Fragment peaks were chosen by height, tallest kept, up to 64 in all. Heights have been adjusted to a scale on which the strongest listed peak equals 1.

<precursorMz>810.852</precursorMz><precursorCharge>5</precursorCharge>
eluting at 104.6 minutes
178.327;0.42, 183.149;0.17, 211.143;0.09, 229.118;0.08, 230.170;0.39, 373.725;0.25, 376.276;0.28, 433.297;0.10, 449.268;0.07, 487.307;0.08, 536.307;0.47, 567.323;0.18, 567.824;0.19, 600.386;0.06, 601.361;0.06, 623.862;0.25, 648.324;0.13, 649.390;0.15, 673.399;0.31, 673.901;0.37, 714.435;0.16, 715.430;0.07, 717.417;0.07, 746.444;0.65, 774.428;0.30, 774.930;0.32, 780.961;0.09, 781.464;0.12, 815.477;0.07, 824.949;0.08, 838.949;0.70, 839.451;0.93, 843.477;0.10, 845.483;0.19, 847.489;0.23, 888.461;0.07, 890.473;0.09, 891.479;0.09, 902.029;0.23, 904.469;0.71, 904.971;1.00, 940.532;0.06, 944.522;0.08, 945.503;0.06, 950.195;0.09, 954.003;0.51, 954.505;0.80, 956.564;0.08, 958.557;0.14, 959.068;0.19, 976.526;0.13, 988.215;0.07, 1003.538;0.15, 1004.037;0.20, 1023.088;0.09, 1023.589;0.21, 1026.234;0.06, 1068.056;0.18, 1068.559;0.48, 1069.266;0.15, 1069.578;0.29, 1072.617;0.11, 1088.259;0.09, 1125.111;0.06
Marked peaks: 904.971: b13 2+ iso1 | 839.451: b12 2+ iso1 | 954.505: b14 2+ iso1 | 904.469: b13 2+ | 838.949: b12 2+ | 746.444: y4 | 954.003: b14 2+ | 536.307: y2 | 230.170: whole tag | 673.901: b9 2+ iso1 | 774.930: b11 2+ iso1 | 673.399: b9 2+ | 774.428: b11 2+ | 376.276: y1 | 373.725: y4 2+ | 623.862: b8 2+ | 847.489: y5 | 902.029: y11 2+ | 1023.589: y13 2+ iso1 | 1004.037: b15 2+ iso1 | 567.824: b7 2+ iso1 | 845.483: y10 2+ | 1068.056: b16 2+ | 567.323: b7 2+ | 183.149: int PL-CO | 714.435: int IEK[+229.1629]N | 649.390: y3 | 1003.538: b15 2+ | 648.324: b4 | 976.526: y6 | 781.464: y9 2+ iso1 | 1072.617: y14 2+ | 1023.088: y13 2+ | 211.143: int PL | 780.961: y9 2+ | 229.118: int VE | 487.307: int EK[+229.1629]
Candidates:
#1 [+229.1629]-ATMDAGK[+229.1629]LVSDEMVVELIEK[+229.1629]NLETPLC[+57.0215]K[+229.1629], probability 99%
Elemental formula: C166[13C]16H309N37[15N]4O54S3; Matched intensity: 78%; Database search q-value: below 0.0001; Species: Homo sapiens; Neutral mass: 4049.224 Da

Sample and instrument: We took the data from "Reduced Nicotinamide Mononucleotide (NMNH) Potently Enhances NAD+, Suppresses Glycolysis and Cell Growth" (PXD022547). Species: Homo sapiens. The digesting enzyme was trypsin. The measurements used Orbitrap Fusion Lumos as the mass spectrometer and HCD for fragmentation.